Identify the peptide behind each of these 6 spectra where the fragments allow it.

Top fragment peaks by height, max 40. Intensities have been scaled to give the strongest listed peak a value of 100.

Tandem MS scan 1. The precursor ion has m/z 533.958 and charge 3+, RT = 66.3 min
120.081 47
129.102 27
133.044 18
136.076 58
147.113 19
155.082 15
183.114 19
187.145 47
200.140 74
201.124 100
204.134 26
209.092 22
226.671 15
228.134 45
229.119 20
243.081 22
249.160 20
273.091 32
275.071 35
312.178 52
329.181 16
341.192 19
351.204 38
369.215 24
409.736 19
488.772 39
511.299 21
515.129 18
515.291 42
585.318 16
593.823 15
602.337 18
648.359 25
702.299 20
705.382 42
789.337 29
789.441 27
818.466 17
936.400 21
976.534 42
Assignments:
- y1-H2O, 129.102
- y1, 147.113
- a2, 155.082
- y2, 204.134
- internal TIN, 329.181
- y3, 341.192
- y8++, 409.736
- y10++, 488.772
- y5, 511.299
- y12-NH3++, 593.823
- y12++, 602.337
- y6, 648.359
- y7, 705.382
- y8, 818.466
- y10, 976.534
Best candidate: [Gln->pyro-Glu]-QATINIGTIGHVAHGK [confident]
Bonds covered: 9 of 15

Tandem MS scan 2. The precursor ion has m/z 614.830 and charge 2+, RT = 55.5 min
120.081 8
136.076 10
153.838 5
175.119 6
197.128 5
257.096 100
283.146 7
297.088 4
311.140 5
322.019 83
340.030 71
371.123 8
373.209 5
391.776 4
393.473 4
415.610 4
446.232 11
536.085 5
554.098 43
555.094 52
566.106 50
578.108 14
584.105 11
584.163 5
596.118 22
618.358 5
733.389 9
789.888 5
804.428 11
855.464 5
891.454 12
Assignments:
- y1, 175.119
- a2, 197.128
- y8++, 446.232
- y5, 618.358
- y6, 733.389
- y7, 804.428
- y8, 891.454
Best candidate: [Gln->pyro-Glu]-QILSADDKTVR [fairly confident]
Bonds covered: 5 of 10
Source protein: Serine-threonine kinase receptor-associated protein (STRAP, Q9Y3F4)

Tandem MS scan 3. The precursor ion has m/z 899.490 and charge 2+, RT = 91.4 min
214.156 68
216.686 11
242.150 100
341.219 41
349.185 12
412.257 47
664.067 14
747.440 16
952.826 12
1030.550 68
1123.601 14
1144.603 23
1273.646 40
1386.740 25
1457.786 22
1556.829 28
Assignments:
- a3, 214.156
- b3, 242.150
- internal AVIG, 341.219
- b5, 412.257
- y12, 1386.740
- y14, 1556.829
Best candidate: AAVIGDVIRVYSGHQGR [tentative]

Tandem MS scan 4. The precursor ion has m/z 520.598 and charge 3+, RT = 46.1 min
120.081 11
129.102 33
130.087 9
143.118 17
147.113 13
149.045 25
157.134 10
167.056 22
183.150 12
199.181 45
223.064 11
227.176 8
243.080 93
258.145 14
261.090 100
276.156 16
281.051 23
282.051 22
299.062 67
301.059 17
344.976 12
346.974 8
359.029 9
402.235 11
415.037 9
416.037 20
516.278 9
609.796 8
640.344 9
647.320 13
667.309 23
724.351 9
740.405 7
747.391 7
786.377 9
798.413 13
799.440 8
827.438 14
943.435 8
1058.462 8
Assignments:
- y1-H2O, 129.102
- y1-NH3, 130.087
- y1, 147.113
- a2, 199.181
- b2, 227.176
- y2-H2O, 258.145
- y2, 276.156
- y11++, 609.796
- y12++, 667.309
- y6, 747.391
Best candidate: LLDGPSTEKDLDEK [fairly confident]
Bonds covered: 5 of 13
Source protein: Transcription elongation factor A protein 1 (TCEA1, P23193)

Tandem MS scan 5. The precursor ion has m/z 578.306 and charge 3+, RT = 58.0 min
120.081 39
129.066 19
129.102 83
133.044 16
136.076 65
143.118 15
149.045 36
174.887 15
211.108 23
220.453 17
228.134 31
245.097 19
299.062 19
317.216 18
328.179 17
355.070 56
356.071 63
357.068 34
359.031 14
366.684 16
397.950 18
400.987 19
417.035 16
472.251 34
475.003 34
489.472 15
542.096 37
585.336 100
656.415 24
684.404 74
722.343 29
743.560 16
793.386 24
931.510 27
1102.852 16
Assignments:
- y1-H2O, 129.102
- Imm-C(cam), 133.044
- b4, 472.251
- b5, 585.336
- b6, 684.404
- y6, 722.343
- y7, 793.386
Best candidate: SRDLLVQQASQC[Carbamidomethyl]LSK [fairly confident]
Bonds covered: 5 of 14
Source protein: Heterogeneous nuclear ribonucleoprotein U-like protein 2 (HNRNPUL2, Q1KMD3)

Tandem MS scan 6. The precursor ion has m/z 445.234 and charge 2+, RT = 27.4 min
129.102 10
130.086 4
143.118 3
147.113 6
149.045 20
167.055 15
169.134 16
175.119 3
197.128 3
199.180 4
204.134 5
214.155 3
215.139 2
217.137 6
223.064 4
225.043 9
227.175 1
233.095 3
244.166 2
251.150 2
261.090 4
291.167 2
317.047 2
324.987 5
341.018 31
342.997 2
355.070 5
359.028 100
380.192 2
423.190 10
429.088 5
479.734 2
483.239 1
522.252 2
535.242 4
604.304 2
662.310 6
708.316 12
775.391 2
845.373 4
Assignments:
- y1-H2O, 129.102
- y1-NH3, 130.086
- y1, 147.113
- a2, 214.155
- y5, 535.242
Best candidate: QILSADDK [tentative]

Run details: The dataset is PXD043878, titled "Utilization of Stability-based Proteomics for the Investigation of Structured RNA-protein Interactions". The sample was obtained from Homo sapiens. LNCaP nuclear lysates treated with RNA ligands; SPROX, TPP or triple helix pulldown; iFASP digestion, TMT 16-plex labelling, offline C18 cleanup; LC-MS/MS on Orbitrap Exploris 480. Experimental condition: strain: LNCaP; material: nuclear lysate. Enzyme: trypsin. Precursors were fragmented using HCD; instrument: Orbitrap Exploris 480.